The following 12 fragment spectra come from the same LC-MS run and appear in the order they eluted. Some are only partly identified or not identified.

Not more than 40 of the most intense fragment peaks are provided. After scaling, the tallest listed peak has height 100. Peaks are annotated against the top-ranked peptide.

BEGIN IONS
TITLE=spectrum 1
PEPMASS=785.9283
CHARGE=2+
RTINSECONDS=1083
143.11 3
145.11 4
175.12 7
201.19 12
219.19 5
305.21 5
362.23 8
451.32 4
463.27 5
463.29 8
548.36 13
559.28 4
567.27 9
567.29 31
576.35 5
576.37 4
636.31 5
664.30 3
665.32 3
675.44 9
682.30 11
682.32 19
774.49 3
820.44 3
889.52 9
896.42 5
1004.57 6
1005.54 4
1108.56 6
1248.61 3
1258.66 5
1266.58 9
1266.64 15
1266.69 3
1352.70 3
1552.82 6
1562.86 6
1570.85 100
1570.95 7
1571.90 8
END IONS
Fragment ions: 175.12 [y1 +R], 567.29 [y5], 682.32 [y6 +N(+0.98)], 896.42 [y8 +VD], 1108.56 [y10 +IV], 362.23 [b1 +(+304.21)-G], 463.29 [b2 +T], 576.37 [b3 +I], 675.44 [b4 +V], 774.49 [b5 +V], 889.52 [b6 +D], 1004.57 [b7 +N(+0.98)], 664.30 [y6-H2O], 548.36 [a3], 1570.85 [parent]
Proposed sequence: (+304.21)-GTIVVDN(+0.98)SSAFR
Confidence: 99%
Molecular formula: C61[13C]7H111N18[15N]O23 | Intensity explained: 61% | Observed mass: 1569.842 Da

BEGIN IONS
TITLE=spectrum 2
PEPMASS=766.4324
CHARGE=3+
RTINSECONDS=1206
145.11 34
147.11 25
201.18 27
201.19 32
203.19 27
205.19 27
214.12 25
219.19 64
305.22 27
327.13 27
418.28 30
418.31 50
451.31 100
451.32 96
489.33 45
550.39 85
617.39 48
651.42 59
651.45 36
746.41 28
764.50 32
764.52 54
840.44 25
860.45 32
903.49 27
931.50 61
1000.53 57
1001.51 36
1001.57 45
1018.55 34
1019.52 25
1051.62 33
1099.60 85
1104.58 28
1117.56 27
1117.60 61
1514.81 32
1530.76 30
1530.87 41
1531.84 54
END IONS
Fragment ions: 451.32 [y1 +K(+304.21)], 550.39 [y2 +V], 651.42 [y3 +T], 764.52 [y4 +L], 418.28 [y5^2 +A], 1051.62 [y7 +DT], 840.44 [y13^2], 489.33 [b2 +(+304.21)-LA], 617.39 [b3 +Q], 931.50 [b6 +ENA], 1018.55 [b7 +S], 1117.60 [b8 +V], 1000.53 [b7-H2O], 1001.51 [b7-NH3], 1099.60 [b8-H2O]
Proposed sequence: (+304.21)-LAQENASVQDTALTVK(+304.21) isolated at M+1
Confidence: 85%
Next best: (+304.21)-LAQENASVQ(+0.98)DTALTVK(+304.21) [15%]
The 1 Da shift has two readings: isotope or deamidation.
Molecular formula: C85[13C]14H170N26[15N]2O33 | Intensity explained: 47% | Observed mass: 2296.275 Da (M+1 peak)

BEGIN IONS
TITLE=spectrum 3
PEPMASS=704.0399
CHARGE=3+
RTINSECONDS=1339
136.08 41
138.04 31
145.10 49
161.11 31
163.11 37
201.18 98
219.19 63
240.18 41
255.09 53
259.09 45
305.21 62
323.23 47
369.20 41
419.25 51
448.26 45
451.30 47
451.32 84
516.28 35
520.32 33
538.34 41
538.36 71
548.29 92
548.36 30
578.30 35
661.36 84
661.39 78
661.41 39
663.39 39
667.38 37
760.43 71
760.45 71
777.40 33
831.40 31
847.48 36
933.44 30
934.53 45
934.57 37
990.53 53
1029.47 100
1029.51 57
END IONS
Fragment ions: 516.28 [y4], 831.40 [y7 +GEE], 1029.51 [y9 +PT], 419.25 [b1 +(+304.21)-N], 548.29 [b2 +E], 661.39 [b3 +I], 760.45 [b4 +V], 305.21 [tag ion]
Proposed sequence: (+304.21)-NEIVFTAPTGEEINNR isolated at M+2
Confidence: 75%
Next best: other [25%]
Observed mass: 2109.098 Da (M+2 peak)

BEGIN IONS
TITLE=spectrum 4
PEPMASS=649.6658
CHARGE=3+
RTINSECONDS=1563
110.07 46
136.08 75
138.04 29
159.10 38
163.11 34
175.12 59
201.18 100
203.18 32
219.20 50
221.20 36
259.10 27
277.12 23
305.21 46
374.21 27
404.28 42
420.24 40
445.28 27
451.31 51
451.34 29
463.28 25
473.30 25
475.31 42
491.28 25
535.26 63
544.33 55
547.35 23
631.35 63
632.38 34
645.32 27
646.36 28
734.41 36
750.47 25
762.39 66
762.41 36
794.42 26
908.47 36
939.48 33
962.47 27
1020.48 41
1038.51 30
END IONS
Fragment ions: 175.12 [y1 +R], 374.21 [y3 +AQ], 544.33 [y5 +AV], 631.35 [y6 +S], 794.42 [y7 +Y], 908.47 [y8 +N], 420.24 [b1 +(+304.21)-D], 535.26 [b2 +D], 762.39 [b4 +NL], 1038.51 [b6 +FE], 1020.48 [b6-H2O], 136.08 [Imm-Y], 305.21 [tag ion]
Proposed sequence: (+304.21)-DDNLFENYSAVAQR isolated at M+1
Confidence: 98%
Molecular formula: C77[13C]7H128N23[15N]O29 | Intensity explained: 40% | Observed mass: 1945.976 Da (M+1 peak)

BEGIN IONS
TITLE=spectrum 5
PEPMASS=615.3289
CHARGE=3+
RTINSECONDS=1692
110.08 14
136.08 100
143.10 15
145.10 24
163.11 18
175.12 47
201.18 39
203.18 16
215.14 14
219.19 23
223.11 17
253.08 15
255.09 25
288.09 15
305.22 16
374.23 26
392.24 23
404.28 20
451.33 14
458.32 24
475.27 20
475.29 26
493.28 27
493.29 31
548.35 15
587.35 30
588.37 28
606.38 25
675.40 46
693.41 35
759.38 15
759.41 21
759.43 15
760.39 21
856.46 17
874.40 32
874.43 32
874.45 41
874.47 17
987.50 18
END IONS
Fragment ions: 175.12 [y1 +R], 458.32 [y4 +GIL], 587.35 [y5 +E], 759.41 [y7 +GD], 874.43 [y8 +D], 987.50 [y9 +I], 392.24 [b1 +(+304.21)-S], 493.29 [b2 +T], 606.38 [b3 +I], 693.41 [b4 +S], 856.46 [b5 +Y], 475.29 [b2-H2O], 588.37 [b3-H2O], 675.40 [b4-H2O], 215.14 [internal TI], 136.08 [Imm-Y]
Proposed sequence: (+304.21)-STISYIDGDEGILR isolated at M+1
Confidence: 99%
Molecular formula: C73[13C]7H131N20[15N]O28 | Intensity explained: 51% | Observed mass: 1842.965 Da (M+1 peak)

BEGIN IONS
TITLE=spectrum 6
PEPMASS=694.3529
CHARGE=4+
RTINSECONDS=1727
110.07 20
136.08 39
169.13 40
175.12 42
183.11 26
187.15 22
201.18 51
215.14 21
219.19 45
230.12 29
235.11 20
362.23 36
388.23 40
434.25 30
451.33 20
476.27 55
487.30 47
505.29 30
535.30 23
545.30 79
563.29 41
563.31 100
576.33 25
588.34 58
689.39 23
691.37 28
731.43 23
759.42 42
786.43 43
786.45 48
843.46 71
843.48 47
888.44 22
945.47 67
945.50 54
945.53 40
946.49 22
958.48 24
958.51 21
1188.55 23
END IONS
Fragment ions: 175.12 [y1 +R], 388.23 [y3 +NV], 487.30 [y4 +V], 588.34 [y5 +T], 689.39 [y6 +T], 786.45 [y7 +P], 843.46 [y8 +G], 958.51 [y9 +N(+0.98)], 1188.55 [y11 +DD], 362.23 [b1 +(+304.21)-G], 476.27 [b2 +N], 563.31 [b3 +S], 759.42 [b5 +PV], 945.50 [b7 +EG], 545.30 [b3-H2O], 187.15 [internal TL-CO], 215.14 [internal TL]
Proposed sequence: (+304.21)-GNSPVEGVVTLTQDDN(+0.98)GPTTVNVR
Confidence: 98%
Molecular formula: C109[13C]7H192N33[15N]O44 | Intensity explained: 51% | Observed mass: 2773.382 Da

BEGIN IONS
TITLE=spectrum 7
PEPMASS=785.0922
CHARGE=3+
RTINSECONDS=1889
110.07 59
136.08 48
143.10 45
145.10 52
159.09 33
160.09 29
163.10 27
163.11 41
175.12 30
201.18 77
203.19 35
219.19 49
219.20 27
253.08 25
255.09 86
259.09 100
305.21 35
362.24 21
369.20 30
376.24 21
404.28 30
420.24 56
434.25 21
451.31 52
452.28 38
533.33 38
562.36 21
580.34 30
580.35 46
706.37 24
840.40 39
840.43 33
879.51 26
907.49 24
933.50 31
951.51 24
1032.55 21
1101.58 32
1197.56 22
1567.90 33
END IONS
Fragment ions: 451.31 [y1 +K(+304.21)], 580.35 [y2 +E], 879.51 [y5 +DAI], 362.24 [b1 +(+304.21)-G], 840.43 [b5], 1197.56 [b8 +LEN(+0.98)], 562.36 [y2-H2O], 110.07 [Imm-H], 136.08 [Imm-Y], 305.21 [tag ion]
Proposed sequence: (+304.21)-GPHEDLEN(+0.98)YLDAIEK(+304.21) isolated at M+1
Confidence: 55%
Next best: (+304.21)-GPHEDLENYLDAIEK(+304.21) isolated at M+2 [15%]; other [30%]
The 1 Da shift has two readings: isotope or deamidation.
Observed mass: 2352.255 Da (M+1 peak)

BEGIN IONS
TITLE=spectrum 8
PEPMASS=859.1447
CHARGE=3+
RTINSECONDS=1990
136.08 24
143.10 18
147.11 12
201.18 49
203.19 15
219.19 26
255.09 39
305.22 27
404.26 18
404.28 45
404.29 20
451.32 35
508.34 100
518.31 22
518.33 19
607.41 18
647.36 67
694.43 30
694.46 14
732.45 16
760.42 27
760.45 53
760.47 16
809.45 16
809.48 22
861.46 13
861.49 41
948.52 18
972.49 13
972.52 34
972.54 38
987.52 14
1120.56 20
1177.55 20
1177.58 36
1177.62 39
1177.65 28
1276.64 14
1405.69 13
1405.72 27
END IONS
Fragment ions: 451.32 [y1 +K(+304.21)], 508.34 [y2 +G], 607.41 [y3 +V], 694.43 [y4 +S], 809.48 [y5 +D], 972.54 [y6 +Y], 404.28 [b1 +(+304.21)-V], 518.33 [b2 +N], 647.36 [b3 +E], 760.45 [b4 +I], 861.49 [b5 +T], 948.52 [b6 +S], 1120.56 [b8 +GN(+0.98)], 1177.62 [b9 +G], 1405.72 [b11 +VE], 136.08 [Imm-Y]
Proposed sequence: (+304.21)-VNEITSGN(+0.98)GVEVVYDSVGK(+304.21)
Confidence: 90%
Molecular formula: C98[13C]14H183N27[15N]2O39 | Intensity explained: 53% | Observed mass: 2574.412 Da

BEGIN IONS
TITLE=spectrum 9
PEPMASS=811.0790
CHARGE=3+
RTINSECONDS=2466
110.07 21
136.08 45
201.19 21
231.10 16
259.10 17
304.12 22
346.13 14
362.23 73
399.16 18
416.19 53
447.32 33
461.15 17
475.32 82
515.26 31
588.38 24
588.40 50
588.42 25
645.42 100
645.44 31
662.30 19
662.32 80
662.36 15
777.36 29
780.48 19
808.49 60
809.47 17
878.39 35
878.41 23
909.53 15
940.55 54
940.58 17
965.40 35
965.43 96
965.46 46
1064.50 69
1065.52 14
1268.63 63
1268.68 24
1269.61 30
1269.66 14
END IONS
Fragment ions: 416.19 [y4], 515.26 [y5 +V], 662.32 [y6 +F], 777.36 [y7 +D], 878.41 [y8 +T], 965.43 [y9 +S], 1064.50 [y10 +V], 362.23 [b1 +(+304.21)-G], 475.32 [b2 +I], 588.40 [b3 +L], 645.42 [b4 +G], 808.49 [b5 +Y], 909.53 [b6 +T], 1268.63 [b9 +EDD], 399.16 [y4-NH3], 447.32 [a2], 304.12 [internal STD], 461.15 [internal TEDD], 136.08 [Imm-Y]
Proposed sequence: (+304.21)-GILGYTEDDVVSTDFVGD(-18.01)SR
Confidence: 65%
Next best: (+304.21)-GILGYTEDDVVSTDFVGDS(-18.01)R [20%]; other [15%]
The fragments leave the site open.
Observed mass: 2430.215 Da

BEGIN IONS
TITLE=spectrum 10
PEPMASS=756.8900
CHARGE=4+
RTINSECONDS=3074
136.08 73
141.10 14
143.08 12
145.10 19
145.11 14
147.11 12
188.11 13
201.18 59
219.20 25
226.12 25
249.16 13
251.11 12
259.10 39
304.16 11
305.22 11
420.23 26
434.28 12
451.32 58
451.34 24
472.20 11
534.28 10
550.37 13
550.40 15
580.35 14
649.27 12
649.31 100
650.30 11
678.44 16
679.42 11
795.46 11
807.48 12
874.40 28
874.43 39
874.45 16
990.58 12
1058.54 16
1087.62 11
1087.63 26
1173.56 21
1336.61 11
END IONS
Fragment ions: 451.32 [y1 +K(+304.21)], 678.44 [y3 +QV], 807.48 [y4 +E], 534.28 [b2 +(+304.21)-N(+0.98)N], 649.31 [b3 +D], 874.43 [b5 +PQ], 1058.54 [b7 +LA], 1173.56 [b8 +D], 1336.61 [b9 +Y], 434.28 [y1-NH3], 226.12 [internal PQ], 136.08 [Imm-Y]
Proposed sequence: (+304.21)-N(+0.98)NDPQLADYIESEFLYEQVK(+304.21)
Confidence: 70%
Next best: (+304.21)-NN(+0.98)DPQLADYIESEFLYEQVK(+304.21) [15%]
The fragments leave the site open.
Observed mass: 3023.531 Da

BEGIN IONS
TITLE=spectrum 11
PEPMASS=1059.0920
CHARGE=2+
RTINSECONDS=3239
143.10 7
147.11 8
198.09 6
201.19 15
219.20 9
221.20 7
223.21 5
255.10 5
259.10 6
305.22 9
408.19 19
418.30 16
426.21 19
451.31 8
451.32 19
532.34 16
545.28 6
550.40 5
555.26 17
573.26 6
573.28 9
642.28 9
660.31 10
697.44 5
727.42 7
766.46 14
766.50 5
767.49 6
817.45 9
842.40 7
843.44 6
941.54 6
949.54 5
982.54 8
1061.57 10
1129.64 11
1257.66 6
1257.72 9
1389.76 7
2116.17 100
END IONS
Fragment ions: 451.32 [y1 +K(+304.21)], 727.42 [y3 +FE], 941.54 [y5 +VD], 418.30 [b1 +(+304.21)-L], 532.34 [b2 +N], 817.45 [b5 +PGM], 1061.57 [b7 +ML], 305.22 [tag ion]
Proposed sequence: (+304.21)-LNPGMMLLVDFEK(+304.21) isolated at M+2
Confidence: 99%
Molecular formula: C82[13C]14H159N21[15N]2O25S2 | Intensity explained: 20% | Observed mass: 2116.169 Da (M+2 peak)

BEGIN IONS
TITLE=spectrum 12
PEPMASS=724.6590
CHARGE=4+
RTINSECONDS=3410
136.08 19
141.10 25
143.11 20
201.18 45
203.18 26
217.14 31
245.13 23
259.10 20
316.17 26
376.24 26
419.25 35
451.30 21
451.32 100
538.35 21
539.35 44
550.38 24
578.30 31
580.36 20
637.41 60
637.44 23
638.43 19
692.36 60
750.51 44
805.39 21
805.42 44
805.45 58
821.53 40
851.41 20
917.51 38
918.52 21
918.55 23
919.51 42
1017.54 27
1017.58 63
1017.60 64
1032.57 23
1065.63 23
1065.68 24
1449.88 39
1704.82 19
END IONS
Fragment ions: 451.32 [y1 +K(+304.21)], 550.38 [y2 +V], 637.41 [y3 +S], 750.51 [y4 +I], 821.53 [y5 +A], 1065.68 [y7 +PF], 376.24 [b1 +(+304.21)-A], 578.30 [b3 +SN(+0.98)], 692.36 [b4 +N], 805.45 [b5 +L], 918.52 [b6 +L], 1017.58 [b7 +V], 245.13 [internal PF]
Proposed sequence: (+304.21)-ASN(+0.98)NLLVILEETGGNPFAISVK(+304.21)
Confidence: 85%
Next best: (+304.21)-ASNN(+0.98)LLVILEETGGNPFAISVK(+304.21) [10%]
The fragments leave the site open.
Molecular formula: C116[13C]14H215N31[15N]2O40 | Intensity explained: 42% | Observed mass: 2894.607 Da

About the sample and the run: Sample organism: Arachis hypogaea. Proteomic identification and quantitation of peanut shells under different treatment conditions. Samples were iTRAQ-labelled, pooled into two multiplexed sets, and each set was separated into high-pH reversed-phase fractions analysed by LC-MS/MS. The sample: run type: fraction series; material: shell; extract: high-pH reversed-phase peptide fraction; itraq channels: mixed treatment conditions. enzyme=trypsin. The data come from TripleTOF 5600.